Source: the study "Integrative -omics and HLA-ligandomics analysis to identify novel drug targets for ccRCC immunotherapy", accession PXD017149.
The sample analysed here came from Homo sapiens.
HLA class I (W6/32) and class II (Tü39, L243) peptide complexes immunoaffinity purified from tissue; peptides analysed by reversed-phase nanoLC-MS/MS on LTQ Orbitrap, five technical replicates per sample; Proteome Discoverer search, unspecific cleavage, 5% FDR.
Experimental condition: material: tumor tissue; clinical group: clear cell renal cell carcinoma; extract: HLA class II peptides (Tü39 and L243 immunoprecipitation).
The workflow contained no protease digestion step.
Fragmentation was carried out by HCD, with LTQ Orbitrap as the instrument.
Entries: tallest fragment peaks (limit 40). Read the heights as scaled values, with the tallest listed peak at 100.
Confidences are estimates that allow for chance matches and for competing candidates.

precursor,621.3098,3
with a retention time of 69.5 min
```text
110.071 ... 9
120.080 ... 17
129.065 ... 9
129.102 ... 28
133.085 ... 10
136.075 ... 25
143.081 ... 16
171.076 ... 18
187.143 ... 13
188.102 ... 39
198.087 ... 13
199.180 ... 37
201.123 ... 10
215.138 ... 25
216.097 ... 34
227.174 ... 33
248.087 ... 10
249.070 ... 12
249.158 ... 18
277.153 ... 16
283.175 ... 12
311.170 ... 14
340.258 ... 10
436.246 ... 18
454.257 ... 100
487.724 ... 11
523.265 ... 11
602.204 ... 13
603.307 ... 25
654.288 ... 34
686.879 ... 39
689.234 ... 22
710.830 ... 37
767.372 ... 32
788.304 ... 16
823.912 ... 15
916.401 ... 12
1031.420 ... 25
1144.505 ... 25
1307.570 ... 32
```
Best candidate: NTLIIYLDKVSHSEDD
ID confidence: near certain
PTMs: none
Chemical formula: C81H128N20O30
Calculated monoisotopic mass: 1860.9105 Da
Precursor mass error: -1.6 ppm
Explained intensity: 63%
Bond coverage: 11 of 15
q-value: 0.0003
From protein: Complement C3 (C3, P01024)
Location: 1442-1457
Protein's organism: Homo sapiens
Residues whose order the peaks leave open: N1-T2, H12-E14
Peak identities:
110.071,H immonium
136.075,Y immonium
187.143,TL-28 internal
188.102,a2
198.087,b2-18
199.180,LI-28 internal
215.138,TL internal
216.097,b2
227.174,LI internal
249.070,y2
249.158,IY-28 internal
277.153,IY internal
311.170,b3-18
340.258,LII internal
602.204,y5
654.288,y11^2+
689.234,y6
710.830,y12^2+
767.372,y13^2+
788.304,y7
823.912,y14^2+
916.401,y8
1031.420,y9
1144.505,y10
1307.570,y11